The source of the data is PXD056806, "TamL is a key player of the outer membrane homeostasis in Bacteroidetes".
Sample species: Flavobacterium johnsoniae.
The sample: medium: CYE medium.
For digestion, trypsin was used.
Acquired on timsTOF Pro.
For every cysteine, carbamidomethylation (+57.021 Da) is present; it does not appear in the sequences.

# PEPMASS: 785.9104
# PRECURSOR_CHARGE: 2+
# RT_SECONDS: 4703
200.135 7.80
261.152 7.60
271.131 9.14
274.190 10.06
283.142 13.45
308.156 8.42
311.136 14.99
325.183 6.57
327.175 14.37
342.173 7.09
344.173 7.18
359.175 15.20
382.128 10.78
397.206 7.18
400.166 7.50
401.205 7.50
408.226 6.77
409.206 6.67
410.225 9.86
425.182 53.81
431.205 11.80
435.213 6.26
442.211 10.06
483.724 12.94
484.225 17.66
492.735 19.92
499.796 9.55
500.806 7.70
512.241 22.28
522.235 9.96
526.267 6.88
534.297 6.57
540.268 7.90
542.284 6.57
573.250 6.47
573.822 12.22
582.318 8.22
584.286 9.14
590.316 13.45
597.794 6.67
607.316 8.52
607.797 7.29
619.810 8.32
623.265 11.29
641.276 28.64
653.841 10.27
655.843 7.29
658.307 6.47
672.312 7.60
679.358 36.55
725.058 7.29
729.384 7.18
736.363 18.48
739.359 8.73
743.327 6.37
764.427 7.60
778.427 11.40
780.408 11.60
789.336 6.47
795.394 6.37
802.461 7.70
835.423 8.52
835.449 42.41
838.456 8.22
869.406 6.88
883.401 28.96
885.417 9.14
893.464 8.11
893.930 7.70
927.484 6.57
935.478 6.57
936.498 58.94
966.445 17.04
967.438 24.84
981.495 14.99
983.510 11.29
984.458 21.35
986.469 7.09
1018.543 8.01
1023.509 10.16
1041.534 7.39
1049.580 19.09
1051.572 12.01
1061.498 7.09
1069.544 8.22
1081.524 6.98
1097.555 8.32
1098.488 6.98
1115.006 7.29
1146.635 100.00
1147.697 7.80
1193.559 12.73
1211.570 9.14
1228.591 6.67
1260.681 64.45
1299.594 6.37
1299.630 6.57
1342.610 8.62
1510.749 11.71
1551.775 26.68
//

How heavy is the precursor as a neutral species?
A neutral mass of 1569.806 Da follows from (m/z − 1.00728) × 2.

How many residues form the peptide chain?
Peptide length = 13 residues.

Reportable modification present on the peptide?
Modifications to report: none.

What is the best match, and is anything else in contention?
1. YFNPLTGVYLMPR 0.99

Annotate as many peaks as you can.
a2 at 283.142, b2 at 311.136, b3 at 425.182, b4 at 522.235, y10++ at 573.822, y5 at 679.358, b6 at 736.363, y6 at 778.427, y7 at 835.449, y8 at 936.498, y9 at 1049.580, y10 at 1146.635, y11 at 1260.681, b11 at 1299.630

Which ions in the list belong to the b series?
b2, b3, b4, b6 and b11.

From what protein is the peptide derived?
TonB-linked outer membrane protein, SusC/RagA family (SAMN05444388_10228, A0A1M5IBV6), residues 381 to 393.

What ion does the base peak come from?
Ion y10 is the peak at m/z 1146.635: the last 10 residues (PLTGVYLMPR), charge 1+.

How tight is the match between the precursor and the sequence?
Calculation gives m/z 785.9080, hence an error of +3.1 ppm.